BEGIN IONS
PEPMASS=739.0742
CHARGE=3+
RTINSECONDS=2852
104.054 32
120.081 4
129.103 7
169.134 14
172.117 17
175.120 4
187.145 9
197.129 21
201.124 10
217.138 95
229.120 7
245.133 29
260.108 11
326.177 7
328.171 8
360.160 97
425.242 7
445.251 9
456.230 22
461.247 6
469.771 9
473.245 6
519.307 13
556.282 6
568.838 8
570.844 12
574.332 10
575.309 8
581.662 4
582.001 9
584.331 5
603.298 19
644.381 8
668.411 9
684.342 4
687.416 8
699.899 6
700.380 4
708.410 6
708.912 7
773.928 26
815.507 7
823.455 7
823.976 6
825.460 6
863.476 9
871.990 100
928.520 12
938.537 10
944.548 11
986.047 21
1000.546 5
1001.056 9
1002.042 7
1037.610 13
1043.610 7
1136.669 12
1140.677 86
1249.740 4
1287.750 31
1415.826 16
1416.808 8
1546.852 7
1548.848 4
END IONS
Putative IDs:
1) MIDLPVMQFPVEKLINTAR (firm)
Calculated mass: 2214.1905 Da
Share of listed intensity explained: 80%
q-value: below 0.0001
Neutral mass: 2214.201 Da
Order not fixed by the main ion series: M1-I2, N16-A18
Peaks accounted for: 175.12 (y1 +R), 461.25 (y4 +NTA), 574.33 (y5 +I), 687.42 (y6 +L), 815.51 (y7 +K), 944.55 (y8 +E), 1043.61 (y9 +V), 1140.68 (y10 +P), 570.84 (y10(2+)), 1287.75 (y11 +F), 644.38 (y11(2+)), 1415.83 (y12 +Q), 708.41 (y12(2+)), 1546.85 (y13 +M), 773.93 (y13(2+)), 823.46 (y14(2+) +V), 871.99 (y15(2+) +P), 928.52 (y16(2+) +L), 986.05 (y17(2+) +D), 245.13 (b2 +MI), 360.16 (b3 +D), 473.25 (b4 +L), 699.90 (y12-NH3(2+)), 863.48 (y15-NH3(2+)), 217.14 (a2), 445.25 (a4), 169.13 (internal PV-CO), 197.13 (internal PV), 201.12 (internal ID-CO), 229.12 (internal ID), 260.11 (internal MQ), 328.17 (internal PVM), 425.24 (internal DLPV), 456.23 (internal PVMQ), 603.30 (internal PVMQF), 104.05 (imm. M), 120.08 (imm. F), 708.91 (y12(2+) 13C)

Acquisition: Origin (species): Desulfofundulus sp. TPOSR. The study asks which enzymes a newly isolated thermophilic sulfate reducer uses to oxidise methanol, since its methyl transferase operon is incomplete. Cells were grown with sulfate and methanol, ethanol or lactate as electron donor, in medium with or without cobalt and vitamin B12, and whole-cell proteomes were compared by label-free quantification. Recorded for this sample: strain: TPOSR (DSM 110707); genome: GCF_011393055.1; material: cells; treatment: lactate (20 mM) as electron donor; time: mid-exponential phase. The protein sample was treated with trypsin for digestion. For these measurements the instrument was Orbitrap Exploris 480 and fragmentation was done by HCD.